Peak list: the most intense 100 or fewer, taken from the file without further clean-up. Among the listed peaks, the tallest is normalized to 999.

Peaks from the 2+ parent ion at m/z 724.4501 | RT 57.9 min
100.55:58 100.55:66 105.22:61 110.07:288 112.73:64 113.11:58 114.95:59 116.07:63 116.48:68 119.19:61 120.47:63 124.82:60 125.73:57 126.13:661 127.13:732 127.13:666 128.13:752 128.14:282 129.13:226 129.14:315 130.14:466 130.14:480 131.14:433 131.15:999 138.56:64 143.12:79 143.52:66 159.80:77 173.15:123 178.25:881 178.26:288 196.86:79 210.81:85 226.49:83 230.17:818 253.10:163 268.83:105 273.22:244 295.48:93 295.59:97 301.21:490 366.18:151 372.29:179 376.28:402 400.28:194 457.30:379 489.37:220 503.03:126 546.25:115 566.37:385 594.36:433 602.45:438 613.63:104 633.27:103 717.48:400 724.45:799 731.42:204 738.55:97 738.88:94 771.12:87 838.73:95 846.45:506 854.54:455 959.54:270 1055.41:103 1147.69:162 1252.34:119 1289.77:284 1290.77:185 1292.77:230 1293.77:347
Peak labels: y1 +K[TMT6plex] (376.28); y2 +L (489.37); y3 +I (602.45); y4 +D (717.48); y5 +H (854.54); y8 +VGH (1147.69); b1 +[TMT6plex]-A (301.21); b2 +V (400.28); b3 +G (457.30); b4 +H (594.36); b5 +H (731.42); b6 +D (846.45); b7 +I (959.54); a1 (273.22); a2 (372.29); a4 (566.37); precursor²⁺ (724.45); int HD (253.10); int HDI (366.18); imm. H (110.07); whole tag (230.17); reporter ion (126.13); reporter ion (127.13); reporter ion (127.13); reporter ion (128.13); reporter ion (128.14); reporter ion (129.13); reporter ion (129.14); reporter ion (130.14); reporter ion (130.14); reporter ion (131.14); reporter ion (131.15)
Candidates, best first:
1. [TMT6plex]-AVGHHDILK[TMT6plex]	99%
Mods: a TMT 6/10/11-plex tag on the N-terminus and a TMT 6/10/11-plex tag on K9 | Elemental formula: C60[13C]8H112N16[15N]2O16 | Calculated monoisotopic mass: 1446.8713 Da | Mass error: +9.9 ppm | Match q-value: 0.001 | Protein's organism: Desulfitobacterium hafniense

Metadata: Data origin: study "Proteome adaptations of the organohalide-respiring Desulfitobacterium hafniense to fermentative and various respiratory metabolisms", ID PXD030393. The sample was obtained from Desulfitobacterium hafniense DCB-2. Recorded for this sample: strain: DCB-2; material: cells; extract: OFF-Gel peptide fraction; fraction: 10. Peptides were generated by digestion with trypsin. Spectra were recorded on Orbitrap Fusion Lumos using HCD fragmentation.